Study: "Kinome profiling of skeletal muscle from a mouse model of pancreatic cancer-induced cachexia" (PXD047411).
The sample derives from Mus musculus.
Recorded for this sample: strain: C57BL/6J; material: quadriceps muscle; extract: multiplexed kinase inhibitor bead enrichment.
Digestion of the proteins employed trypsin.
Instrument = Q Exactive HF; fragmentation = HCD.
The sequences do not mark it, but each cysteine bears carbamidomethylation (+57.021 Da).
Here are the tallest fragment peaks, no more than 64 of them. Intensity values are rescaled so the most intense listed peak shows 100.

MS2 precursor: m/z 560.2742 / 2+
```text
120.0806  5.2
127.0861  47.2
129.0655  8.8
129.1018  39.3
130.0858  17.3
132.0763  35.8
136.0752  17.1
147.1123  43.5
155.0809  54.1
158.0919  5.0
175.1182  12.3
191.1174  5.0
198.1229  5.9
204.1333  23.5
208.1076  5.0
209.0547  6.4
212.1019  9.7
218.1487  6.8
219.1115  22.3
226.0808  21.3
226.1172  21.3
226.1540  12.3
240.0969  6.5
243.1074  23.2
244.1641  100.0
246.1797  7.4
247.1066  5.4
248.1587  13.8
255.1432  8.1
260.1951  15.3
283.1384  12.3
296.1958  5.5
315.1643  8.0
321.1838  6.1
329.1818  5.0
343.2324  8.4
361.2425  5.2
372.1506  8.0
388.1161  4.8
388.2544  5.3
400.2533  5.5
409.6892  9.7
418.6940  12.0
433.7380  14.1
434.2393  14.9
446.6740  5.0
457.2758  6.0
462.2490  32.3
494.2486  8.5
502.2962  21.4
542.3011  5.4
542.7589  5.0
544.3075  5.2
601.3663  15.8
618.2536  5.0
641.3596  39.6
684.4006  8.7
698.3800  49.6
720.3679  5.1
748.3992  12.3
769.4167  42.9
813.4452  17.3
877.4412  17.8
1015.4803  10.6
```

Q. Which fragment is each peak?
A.
147.1123	y1
260.1951	y2
388.2544	y3
502.2962	y4
601.3663	y5
748.3992	y6
877.4412	y7
243.1074	b2
372.1506	b3
618.2536	b5
129.1018	y1-H2O
130.0858	y1-NH3
684.4006	y6-CH4SO
813.4452	y7-CH4SO
494.2486	y8-H2O 2+
226.0808	b2-NH3

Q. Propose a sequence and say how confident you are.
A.
1. NQEM(+15.99)VNQIK: 0.99